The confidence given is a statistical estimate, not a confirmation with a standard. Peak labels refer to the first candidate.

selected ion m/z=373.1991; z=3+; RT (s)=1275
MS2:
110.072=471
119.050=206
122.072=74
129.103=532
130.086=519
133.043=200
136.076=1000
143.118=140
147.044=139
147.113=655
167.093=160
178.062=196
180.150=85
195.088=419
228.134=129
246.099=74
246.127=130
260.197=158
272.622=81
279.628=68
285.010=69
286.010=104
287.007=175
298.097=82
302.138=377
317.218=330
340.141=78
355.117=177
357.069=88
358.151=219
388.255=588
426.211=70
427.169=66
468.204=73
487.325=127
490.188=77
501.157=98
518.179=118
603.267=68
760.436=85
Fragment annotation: {"imm(Y)": 136.076, "y1": 147.113, "y4": 388.255, "y1-18": 129.103, "y1-17": 130.086, "imm(H)": 110.072, "internal GH": 195.088, "y3": 317.218, "b3": 358.151, "imm(C(cam))": 133.043, "internal GHC[+57.0215]": 355.117, "internal GH-28": 167.093, "y2": 260.197, "internal VAG": 228.134, "y5": 487.325, "b4": 518.179, "y7": 760.436, "internal HC[+57.0215]": 298.097, "b3-18": 340.141, "a4": 490.188, "internal GHC[+57.0215]L": 468.204}
Matches:
1. YGHC[+57.0215]LVAGLK, 99%
Modifications: carbamidomethylation on C4 | Monoisotopic mass: 1116.5750 Da | Precursor error: +0.4 ppm | Matched intensity: 73% | Precursor neutral mass: 1116.575 Da

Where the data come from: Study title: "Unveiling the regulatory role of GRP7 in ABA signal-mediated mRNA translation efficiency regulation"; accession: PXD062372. The sample originates from Arabidopsis thaliana. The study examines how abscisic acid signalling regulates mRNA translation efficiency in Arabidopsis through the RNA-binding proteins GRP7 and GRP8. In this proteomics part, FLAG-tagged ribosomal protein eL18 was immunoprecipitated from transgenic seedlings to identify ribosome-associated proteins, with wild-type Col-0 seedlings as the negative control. Anti-FLAG immunoprecipitation from three-day-old seedlings; elution in SDS buffer, Coomassie gel, in-gel DTT reduction, iodoacetamide alkylation, trypsin digestion, acetonitrile peptide extraction; nanoLC-MS/MS on Q Exactive. Experimental condition: material: seedlings, 3 days old; strain: Col-0; genotype: pACTIN2::FLAG-eL18y transgenic; extract: anti-FLAG immunoprecipitate; method: in-gel digest, nanoLC-MS/MS Q Exactive. Digestion of the proteins employed trypsin. Fragmentation type: HCD.